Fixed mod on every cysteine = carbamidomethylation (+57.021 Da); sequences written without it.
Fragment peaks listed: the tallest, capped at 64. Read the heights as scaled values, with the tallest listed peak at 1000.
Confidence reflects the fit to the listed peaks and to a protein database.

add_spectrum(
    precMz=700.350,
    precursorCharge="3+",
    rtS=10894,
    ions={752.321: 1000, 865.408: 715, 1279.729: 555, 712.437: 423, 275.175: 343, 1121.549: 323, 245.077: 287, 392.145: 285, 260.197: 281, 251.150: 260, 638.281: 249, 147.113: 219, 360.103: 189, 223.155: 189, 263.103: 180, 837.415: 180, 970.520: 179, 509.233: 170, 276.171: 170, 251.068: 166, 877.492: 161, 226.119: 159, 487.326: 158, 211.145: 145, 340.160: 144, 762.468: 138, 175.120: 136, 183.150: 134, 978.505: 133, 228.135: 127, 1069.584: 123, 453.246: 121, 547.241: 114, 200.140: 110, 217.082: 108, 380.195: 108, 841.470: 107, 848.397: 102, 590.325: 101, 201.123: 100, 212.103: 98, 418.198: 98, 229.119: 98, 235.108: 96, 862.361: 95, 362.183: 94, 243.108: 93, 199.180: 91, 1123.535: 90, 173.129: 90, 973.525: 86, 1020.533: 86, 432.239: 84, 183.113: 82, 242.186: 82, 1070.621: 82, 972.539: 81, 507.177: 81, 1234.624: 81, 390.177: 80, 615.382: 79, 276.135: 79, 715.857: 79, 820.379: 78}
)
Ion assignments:
223.155: a2
242.186: y2-H2O
251.150: b2
260.197: y2
360.103: internal DED
362.183: b3-H2O
380.195: b3
390.177: internal FQN
392.145: internal EDF
487.326: y4
507.177: internal DEDF
509.233: b4
615.382: y5
638.281: b5
752.321: b6
837.415: a7
865.408: b7
877.492: y7
978.505: b8
1121.549: y9
1234.624: y10
Top hit: HIEEENLIDEDFQNLKL
Estimated probability: 0.99
Molecular formula: C92H143N23O33; Bond coverage: 11 of 16; Precursor neutral mass: 2098.028 Da; Order not shown by the fragments: H1-I2, D9-E10, D11-F12, N14-L15, K16-L17

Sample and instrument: In terms of species, the sample is from Homo sapiens. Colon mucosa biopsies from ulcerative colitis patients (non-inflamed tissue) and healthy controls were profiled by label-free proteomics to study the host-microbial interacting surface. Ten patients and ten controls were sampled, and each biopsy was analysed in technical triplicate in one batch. Conditions of this sample: material: colon mucosa biopsy (sigmoid); clinical group: ulcerative colitis (non-inflamed tissue); method: nanoLC C18, Q Exactive Plus, positive DDA, label-free. Fragmentation mode: HCD.